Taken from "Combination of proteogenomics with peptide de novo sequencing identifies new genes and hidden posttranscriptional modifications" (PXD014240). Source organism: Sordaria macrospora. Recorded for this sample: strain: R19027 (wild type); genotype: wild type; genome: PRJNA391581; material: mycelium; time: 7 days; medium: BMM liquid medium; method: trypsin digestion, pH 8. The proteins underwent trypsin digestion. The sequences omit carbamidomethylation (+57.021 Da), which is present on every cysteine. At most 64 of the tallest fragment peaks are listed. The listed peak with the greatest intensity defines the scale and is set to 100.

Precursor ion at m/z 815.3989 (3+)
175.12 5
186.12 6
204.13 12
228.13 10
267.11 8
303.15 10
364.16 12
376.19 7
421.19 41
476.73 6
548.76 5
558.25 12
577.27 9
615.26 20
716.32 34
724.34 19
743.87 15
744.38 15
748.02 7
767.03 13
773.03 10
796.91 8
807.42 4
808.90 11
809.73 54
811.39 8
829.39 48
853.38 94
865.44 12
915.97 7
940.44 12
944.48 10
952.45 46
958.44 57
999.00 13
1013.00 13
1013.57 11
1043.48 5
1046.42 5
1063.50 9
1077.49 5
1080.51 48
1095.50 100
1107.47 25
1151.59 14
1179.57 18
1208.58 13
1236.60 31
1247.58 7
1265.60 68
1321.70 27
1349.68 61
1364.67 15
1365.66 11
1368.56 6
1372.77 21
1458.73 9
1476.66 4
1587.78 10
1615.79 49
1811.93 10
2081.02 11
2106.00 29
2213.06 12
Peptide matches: {"YRDAAFEVQVGLHELTGHGCGK": "99%"}
Modifications: only the fixed ones
Chemical formula: C106H162N32O33S
Error: +1.9 ppm
Intensity explained: 77%
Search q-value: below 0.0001
Source protein: Dipeptidyl peptidase 3 (SMACR_04358, A0A8S9A2N1)
Species: Sordaria macrospora
Precursor neutral mass: 2443.175 Da
Order not fixed by the main ion series: Y1-A5, G21-K22
Matched peaks: y2 204.13 | y3 364.16 | y4 421.19 | y5 558.25 | y6 615.26 | y7 716.32 | y8 829.39 | y9 958.44 | y10 1095.50 | y11 1208.58 | y12 1265.60 | y13 1364.67 | b5 577.27 | b6 724.34 | b7 853.38 | b8 952.45 | b8^2 476.73 | b9 1080.51 | b10 1179.57 | b11 1236.60 | b12 1349.68 | b13^2 743.87 | b14 1615.79 | b19 2081.02 | y2-18 186.12 | y8-18 811.39 | y9-18 940.44 | y10-18 1077.49 | y12-18 1247.58 | b2-17 303.15 | b9-17 1063.50 | b16-18 1811.93 | a10 1151.59 | a14 1587.78 | parent-17^3 809.73 | int(VQ) 228.13 | int(HE) 267.11 | int(FEV) 376.19